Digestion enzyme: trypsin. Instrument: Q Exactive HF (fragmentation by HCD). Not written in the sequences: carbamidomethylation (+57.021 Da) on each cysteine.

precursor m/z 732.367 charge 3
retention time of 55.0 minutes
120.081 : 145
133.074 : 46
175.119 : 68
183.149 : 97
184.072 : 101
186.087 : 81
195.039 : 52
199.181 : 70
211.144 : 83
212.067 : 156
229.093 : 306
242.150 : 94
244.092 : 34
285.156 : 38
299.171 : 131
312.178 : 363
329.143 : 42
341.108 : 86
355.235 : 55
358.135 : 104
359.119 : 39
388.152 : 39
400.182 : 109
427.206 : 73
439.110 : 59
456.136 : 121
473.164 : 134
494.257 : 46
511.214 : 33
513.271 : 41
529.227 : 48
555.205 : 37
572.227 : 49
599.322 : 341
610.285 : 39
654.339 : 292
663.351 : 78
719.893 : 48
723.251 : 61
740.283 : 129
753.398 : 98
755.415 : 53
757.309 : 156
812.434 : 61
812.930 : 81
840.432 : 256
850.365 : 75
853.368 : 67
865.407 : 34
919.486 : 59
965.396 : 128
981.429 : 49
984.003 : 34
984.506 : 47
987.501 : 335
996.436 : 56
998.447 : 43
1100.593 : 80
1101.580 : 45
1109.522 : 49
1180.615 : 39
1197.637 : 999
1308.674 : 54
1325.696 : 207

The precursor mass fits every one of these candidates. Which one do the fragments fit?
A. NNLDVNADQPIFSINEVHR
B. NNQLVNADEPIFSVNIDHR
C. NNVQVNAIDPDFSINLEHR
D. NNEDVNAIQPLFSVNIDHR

D fits best.

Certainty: 99%
Fragment assignments:
ion	m/z
y1	175.119
y2	312.178
y3	427.206
y5	654.339
y6	753.398
y7	840.432
y8	987.501
y8++	494.257
y9	1100.593
y10	1197.637
y10++	599.322
y11	1325.696
y11++	663.351
y12++	719.893
y13++	755.415
y14++	812.434
y16++	919.486
y17++	984.003
b2	229.093
b3	358.135
b4	473.164
b5	572.227
b7	757.309
b9	998.447
y10-NH3	1180.615
y11-NH3	1308.674
b2-NH3	212.067
b3-NH3	341.108
b4-NH3	456.136
b5-NH3	555.205
b7-NH3	740.283
b8-NH3	853.368
b9-NH3	981.429
internal PL-CO	183.149
internal NA	186.087
internal PL	211.144
internal IQ	242.150
internal NE	244.092
internal VNA	285.156
internal NAI	299.171
internal DVN	329.143
internal NED	359.119
internal DVNA	400.182
imm(F)	120.081
y14++ 13C	812.930
y17++ 13C	984.506